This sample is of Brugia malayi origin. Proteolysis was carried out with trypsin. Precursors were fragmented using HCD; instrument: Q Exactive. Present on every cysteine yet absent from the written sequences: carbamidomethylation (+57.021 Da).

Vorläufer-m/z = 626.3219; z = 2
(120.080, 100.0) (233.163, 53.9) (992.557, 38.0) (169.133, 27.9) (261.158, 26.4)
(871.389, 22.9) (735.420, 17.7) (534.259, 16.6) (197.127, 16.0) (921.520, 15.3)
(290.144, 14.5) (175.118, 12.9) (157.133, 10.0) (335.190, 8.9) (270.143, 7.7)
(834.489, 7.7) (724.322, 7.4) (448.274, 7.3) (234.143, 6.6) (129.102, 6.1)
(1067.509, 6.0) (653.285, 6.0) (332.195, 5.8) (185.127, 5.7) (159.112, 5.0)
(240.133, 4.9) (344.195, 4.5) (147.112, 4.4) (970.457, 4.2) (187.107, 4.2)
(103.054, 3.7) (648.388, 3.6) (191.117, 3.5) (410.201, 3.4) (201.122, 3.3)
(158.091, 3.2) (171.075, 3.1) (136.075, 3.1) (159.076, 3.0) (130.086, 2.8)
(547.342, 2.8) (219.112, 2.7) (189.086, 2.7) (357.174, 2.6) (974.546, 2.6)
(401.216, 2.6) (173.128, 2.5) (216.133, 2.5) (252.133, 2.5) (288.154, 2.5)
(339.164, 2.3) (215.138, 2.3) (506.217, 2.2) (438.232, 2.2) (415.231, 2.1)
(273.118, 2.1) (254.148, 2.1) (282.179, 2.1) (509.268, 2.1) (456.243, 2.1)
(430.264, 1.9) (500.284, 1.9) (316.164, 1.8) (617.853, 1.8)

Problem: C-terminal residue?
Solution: It is arginine (R).

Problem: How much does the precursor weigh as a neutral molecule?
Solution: Applying (m/z − 1.00728) × 2 yields 1250.629 Da.

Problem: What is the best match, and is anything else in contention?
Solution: ALPVFAFTDDR (0.99)

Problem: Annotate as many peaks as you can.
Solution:
- immonium F, 120.080
- a2, 157.133
- y1-NH3, 158.091
- y1, 175.118
- b2, 185.127
- y2-NH3, 273.118
- b3, 282.179
- y2, 290.144
- int. PVF, 344.195
- int. PVFA, 415.231
- y4, 506.217
- y9^2, 534.259
- y5, 653.285
- y6, 724.322
- y7, 871.389
- y8, 970.457
- y9, 1067.509
Probably mixed in: FLASVSTVLTSK (2+, m/z 626.86): y1 147.112, y2 234.143, b2 261.158, b3 332.195, y3 335.190, y4 448.274, y5 547.342, y6 648.388, y7 735.420, y8 834.489, y9 921.520, y10 992.557